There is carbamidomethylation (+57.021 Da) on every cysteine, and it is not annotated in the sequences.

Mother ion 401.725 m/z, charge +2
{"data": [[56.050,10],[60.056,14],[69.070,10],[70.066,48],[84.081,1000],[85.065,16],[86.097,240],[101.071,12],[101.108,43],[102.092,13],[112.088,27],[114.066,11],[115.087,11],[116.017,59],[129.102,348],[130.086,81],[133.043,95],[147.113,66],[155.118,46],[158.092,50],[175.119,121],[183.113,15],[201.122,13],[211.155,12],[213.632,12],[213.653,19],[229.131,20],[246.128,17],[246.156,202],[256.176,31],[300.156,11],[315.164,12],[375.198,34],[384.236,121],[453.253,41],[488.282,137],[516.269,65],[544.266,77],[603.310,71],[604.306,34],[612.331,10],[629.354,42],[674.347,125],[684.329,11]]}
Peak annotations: 175.119 is y1 +R | 246.156 is y2 +A | 375.198 is y3 +E | 488.282 is y4 +I | 603.310 is y5 +D | 674.347 is y6 +A | 315.164 is b3 +KAD | 158.092 is y1-NH3 | 229.131 is y2-NH3 | 183.113 is b2-NH3 | 101.108 is a1 | 300.156 is internal-ADI | 84.081 is imm(K-NH3) | 86.097 is imm(L/I) | 112.088 is imm(R-NH3)
Proposed sequence: KADIEAR 0.99
Mods: none
Elemental formula: C33H59N11O12
Cleavages seen: 6 of 6
Neutral mass: 801.435 Da

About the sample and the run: Organism: Hyphomicrobium sp. MC8b. Enzyme used for proteolysis: trypsin. Spectra from Q Exactive HF.